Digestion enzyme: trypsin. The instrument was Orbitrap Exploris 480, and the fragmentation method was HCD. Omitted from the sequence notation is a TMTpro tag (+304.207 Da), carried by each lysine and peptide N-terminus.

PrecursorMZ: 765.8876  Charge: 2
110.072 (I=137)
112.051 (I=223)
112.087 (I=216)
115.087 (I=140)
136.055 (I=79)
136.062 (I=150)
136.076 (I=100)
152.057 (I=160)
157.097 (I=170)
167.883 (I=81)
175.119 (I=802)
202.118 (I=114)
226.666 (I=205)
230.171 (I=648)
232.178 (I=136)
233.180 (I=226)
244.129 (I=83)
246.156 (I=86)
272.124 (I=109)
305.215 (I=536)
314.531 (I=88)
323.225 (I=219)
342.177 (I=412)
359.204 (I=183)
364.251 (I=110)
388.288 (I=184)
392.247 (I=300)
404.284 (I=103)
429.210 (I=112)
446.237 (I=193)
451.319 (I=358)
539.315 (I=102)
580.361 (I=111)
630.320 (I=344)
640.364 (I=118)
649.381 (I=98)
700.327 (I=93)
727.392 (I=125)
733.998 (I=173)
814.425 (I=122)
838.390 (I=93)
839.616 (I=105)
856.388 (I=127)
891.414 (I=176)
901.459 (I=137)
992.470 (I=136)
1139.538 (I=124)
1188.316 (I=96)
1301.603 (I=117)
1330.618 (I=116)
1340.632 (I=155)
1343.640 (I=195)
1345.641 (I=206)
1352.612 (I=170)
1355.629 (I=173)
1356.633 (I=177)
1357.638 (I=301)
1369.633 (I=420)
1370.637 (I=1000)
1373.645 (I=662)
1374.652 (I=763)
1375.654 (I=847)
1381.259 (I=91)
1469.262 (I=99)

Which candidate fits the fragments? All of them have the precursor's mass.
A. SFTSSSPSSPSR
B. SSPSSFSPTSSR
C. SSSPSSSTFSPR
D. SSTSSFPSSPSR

Candidate A. The b and y ion matches total 13 for A, 4 for B, 5 for C and 8 for D.

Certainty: 99%
Assigned peaks: 112.087 imm. R-NH3 | 175.119 y1 | 272.124 internal SSP | 305.215 intact tag | 342.177 y3-NH3 | 359.204 y3 | 364.251 a1 | 392.247 b1 | 429.210 y4-NH3 | 446.237 y4 | 539.315 b2 | 630.320 y6 | 640.364 b3 | 700.327 y7-NH3 | 727.392 b4 | 814.425 b5 | 891.414 y9 | 901.459 b6 | 992.470 y10 | 1139.538 y11